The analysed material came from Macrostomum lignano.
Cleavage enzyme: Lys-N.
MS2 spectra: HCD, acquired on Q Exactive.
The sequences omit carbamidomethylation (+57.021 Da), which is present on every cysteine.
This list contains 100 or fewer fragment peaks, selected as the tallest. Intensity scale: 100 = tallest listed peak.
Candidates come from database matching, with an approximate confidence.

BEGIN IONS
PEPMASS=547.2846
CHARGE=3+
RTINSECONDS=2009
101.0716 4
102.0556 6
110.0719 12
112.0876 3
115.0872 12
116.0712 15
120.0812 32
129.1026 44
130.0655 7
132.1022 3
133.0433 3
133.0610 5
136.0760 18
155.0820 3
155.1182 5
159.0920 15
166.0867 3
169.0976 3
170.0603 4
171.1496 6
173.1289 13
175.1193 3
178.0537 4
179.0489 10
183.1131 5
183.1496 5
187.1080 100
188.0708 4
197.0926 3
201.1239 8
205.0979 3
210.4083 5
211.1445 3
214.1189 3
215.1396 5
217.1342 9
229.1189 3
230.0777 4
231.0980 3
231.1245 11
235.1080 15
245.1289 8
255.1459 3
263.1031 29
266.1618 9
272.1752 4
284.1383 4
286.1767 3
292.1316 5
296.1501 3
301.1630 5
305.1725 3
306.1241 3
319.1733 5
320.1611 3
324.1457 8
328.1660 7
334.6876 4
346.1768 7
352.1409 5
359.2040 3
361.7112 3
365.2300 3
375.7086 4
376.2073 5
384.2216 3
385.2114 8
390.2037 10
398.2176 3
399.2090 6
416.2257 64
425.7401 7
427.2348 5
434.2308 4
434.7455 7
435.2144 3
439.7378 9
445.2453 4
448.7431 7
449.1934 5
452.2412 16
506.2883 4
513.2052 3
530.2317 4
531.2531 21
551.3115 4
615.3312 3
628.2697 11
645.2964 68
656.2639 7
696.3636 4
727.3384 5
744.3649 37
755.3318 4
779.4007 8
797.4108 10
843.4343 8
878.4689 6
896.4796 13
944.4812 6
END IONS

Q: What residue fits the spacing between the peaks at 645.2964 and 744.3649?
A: The gap amounts to 99.0685; the matching residue is valine (V) at residue mass 99.0684.

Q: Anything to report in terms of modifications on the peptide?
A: Modifications to report: none.

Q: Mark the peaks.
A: y1 at 116.0712, y2 at 272.1752, y3 at 359.2040, y4 at 416.2257, y5 at 531.2531, y6 at 645.2964, y7 at 744.3649, y8 at 843.4343, y9 at 944.4812, b2 at 266.1618, b3 at 452.2412, b5 at 696.3636, b6 at 797.4108, b6 2+ at 399.2090, b7 at 896.4796, b7 2+ at 448.7431, y2-NH3 at 255.1459, y4-H2O at 398.2176, y6-NH3 at 628.2697, y7-NH3 at 727.3384, b3-H2O at 434.2308, b3-NH3 at 435.2144, b6-H2O at 779.4007, b6-H2O 2+ at 390.2037, b7-H2O at 878.4689, b7-H2O 2+ at 439.7378, TV-CO internal at 173.1289, TV-H2O internal at 183.1131, TV internal at 201.1239, VN internal at 214.1189, PF-CO internal at 217.1342, ND internal at 230.0777, PF internal at 245.1289, WP internal at 284.1383, HW-CO internal at 296.1501, GSR internal at 301.1630, HW internal at 324.1457, PFT-H2O internal at 328.1660, PFT internal at 346.1768, PFTV internal at 445.2453, imm. H at 110.0719, imm. R-NH3 at 112.0876, imm. F at 120.0812, imm. W at 159.0920

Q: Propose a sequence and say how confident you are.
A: KHWPFTVVNDGSRP
Estimated confidence: 0.99
Close rivals: none in contention